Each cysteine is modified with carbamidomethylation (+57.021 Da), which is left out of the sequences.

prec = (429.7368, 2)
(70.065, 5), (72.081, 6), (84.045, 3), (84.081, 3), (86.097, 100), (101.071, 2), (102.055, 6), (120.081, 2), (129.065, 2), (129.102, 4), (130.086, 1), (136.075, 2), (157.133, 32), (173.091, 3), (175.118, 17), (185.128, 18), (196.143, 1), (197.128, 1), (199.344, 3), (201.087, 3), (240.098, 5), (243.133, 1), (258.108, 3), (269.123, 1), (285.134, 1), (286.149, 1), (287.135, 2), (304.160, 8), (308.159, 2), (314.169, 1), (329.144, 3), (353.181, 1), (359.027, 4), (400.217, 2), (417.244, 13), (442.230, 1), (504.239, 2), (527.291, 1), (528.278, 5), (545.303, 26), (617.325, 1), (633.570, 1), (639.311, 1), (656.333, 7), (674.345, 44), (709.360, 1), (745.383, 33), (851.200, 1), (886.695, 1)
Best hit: LAEQLER
Confidence: low
Alternative assignments: IAEQIER [very low]
I/L variants: identical fragment masses.
Precursor neutral mass: 857.459 Da
Matched peaks (best match): [(84.05, "imm. E-H2O"), (86.10, "imm. L/I"), (101.07, "imm. Q"), (102.06, "imm. E"), (157.13, "a_2"), (173.09, "int. AE-CO"), (175.12, "y_1"), (185.13, "b_2"), (201.09, "int. AE"), (240.10, "int. EQ-H2O"), (243.13, "int. LE"), (258.11, "int. EQ"), (286.15, "y_2-H2O"), (287.14, "y_2-NH3"), (304.16, "y_2"), (314.17, "b_3"), (329.14, "int. AEQ"), (400.22, "y_3-NH3"), (417.24, "y_3"), (442.23, "b_4"), (527.29, "y_4-H2O"), (528.28, "y_4-NH3"), (545.30, "y_4"), (656.33, "y_5-H2O"), (674.35, "y_5"), (745.38, "y_6")]

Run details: Species sampled: Schistosoma mansoni. Recorded for this sample: material: esophageal fragment of adult worm; time: adult, 45 days after mouse infection. Digested with trypsin. Spectrometer: Q Exactive HF.